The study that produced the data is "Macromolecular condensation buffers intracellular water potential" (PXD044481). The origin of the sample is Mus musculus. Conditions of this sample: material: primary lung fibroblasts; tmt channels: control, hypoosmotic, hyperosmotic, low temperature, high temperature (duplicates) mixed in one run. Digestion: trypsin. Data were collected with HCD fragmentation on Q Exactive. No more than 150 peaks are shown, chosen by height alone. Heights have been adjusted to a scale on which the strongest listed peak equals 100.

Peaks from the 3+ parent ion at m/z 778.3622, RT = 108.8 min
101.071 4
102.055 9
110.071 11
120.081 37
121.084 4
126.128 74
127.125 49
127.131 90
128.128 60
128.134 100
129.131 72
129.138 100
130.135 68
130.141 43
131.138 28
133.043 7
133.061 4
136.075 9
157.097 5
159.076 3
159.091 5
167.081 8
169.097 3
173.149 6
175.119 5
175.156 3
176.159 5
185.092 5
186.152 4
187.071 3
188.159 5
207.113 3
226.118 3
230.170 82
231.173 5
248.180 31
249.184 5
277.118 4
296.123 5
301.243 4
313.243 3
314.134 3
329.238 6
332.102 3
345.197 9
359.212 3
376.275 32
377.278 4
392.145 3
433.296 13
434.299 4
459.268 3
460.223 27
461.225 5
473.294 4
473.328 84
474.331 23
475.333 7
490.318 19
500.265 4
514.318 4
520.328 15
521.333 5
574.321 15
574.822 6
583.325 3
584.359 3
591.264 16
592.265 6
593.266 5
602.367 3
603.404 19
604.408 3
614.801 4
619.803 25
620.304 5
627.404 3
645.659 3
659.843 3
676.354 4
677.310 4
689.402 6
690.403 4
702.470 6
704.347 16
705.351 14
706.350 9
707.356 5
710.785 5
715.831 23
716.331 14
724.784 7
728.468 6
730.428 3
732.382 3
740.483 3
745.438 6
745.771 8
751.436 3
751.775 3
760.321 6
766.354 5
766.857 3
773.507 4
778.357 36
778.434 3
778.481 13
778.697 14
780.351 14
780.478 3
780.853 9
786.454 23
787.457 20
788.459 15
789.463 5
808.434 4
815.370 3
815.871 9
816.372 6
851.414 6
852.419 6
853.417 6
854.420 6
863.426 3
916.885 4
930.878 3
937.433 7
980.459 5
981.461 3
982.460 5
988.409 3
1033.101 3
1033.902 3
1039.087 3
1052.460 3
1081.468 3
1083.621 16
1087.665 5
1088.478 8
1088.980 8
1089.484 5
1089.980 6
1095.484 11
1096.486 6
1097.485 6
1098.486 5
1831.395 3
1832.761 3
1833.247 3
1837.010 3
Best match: no reliable match
Neutral mass: 2332.065 Da